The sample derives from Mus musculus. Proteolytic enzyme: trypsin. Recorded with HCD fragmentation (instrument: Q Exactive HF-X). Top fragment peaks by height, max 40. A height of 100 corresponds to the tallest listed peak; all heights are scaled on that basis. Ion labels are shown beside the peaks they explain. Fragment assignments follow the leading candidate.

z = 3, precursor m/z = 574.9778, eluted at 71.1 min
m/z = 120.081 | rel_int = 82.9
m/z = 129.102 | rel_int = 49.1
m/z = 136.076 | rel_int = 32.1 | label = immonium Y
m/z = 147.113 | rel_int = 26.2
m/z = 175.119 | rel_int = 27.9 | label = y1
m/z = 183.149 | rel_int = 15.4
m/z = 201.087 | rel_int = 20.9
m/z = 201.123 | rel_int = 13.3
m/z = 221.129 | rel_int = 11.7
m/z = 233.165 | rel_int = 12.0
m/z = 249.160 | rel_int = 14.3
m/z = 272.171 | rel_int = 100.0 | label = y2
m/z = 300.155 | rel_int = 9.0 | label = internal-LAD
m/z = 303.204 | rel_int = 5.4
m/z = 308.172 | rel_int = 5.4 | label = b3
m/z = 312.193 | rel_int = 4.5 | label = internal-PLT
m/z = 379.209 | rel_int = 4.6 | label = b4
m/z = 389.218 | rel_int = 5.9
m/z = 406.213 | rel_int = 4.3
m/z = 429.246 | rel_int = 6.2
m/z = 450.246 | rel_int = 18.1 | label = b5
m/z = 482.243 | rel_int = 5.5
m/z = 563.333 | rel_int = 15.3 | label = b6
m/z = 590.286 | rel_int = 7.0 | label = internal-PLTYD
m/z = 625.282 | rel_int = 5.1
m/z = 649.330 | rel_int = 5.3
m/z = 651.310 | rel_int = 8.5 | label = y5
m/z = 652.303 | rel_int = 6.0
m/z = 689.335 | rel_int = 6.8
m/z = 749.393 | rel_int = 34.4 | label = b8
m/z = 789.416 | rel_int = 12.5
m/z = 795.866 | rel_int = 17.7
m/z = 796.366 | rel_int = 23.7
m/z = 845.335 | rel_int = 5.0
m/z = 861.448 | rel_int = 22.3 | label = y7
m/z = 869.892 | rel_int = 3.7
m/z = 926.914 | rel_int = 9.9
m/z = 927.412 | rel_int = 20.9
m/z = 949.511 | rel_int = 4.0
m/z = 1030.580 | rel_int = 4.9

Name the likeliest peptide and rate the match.
* HGIAALADLPLTYDPR - 99%

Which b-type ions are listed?
b3, b4, b5, b6 and b8.

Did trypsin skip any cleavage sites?
Count: 0.

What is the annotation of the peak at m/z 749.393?
The peak at m/z 749.393 is b8: the first 8 residues (HGIAALAD), charge 1+.